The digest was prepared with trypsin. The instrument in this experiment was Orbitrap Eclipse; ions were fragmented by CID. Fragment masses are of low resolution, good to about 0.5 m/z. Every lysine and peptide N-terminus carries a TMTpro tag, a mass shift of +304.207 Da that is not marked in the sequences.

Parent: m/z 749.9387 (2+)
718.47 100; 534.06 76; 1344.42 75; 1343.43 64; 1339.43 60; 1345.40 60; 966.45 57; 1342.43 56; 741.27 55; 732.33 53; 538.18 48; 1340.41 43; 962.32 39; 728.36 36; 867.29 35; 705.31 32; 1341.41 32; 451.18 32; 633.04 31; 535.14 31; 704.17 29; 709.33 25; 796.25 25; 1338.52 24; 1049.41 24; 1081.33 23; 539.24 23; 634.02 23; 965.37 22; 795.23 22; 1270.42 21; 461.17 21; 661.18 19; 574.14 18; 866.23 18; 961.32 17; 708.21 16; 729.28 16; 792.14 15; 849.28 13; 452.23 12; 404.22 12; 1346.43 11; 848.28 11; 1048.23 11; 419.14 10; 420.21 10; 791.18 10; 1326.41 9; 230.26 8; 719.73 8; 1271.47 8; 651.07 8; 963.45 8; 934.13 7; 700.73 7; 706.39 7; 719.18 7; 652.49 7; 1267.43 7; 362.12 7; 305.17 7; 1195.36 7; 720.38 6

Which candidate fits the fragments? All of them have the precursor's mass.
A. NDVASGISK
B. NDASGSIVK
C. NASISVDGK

The answer is NDVASGISK, option A.

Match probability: 0.99
Peak labels:
mz,ion
419.14,b1
451.18,y1
452.23,y1 13C
534.06,b2
535.14,b2 13C
538.18,y2
539.24,y2 13C
633.04,b3
651.07,y3
704.17,b4
708.21,y4
791.18,b5
795.23,y5
848.28,b6
849.28,y6-NH3
866.23,y6
961.32,b7
965.37,y7
1048.23,b8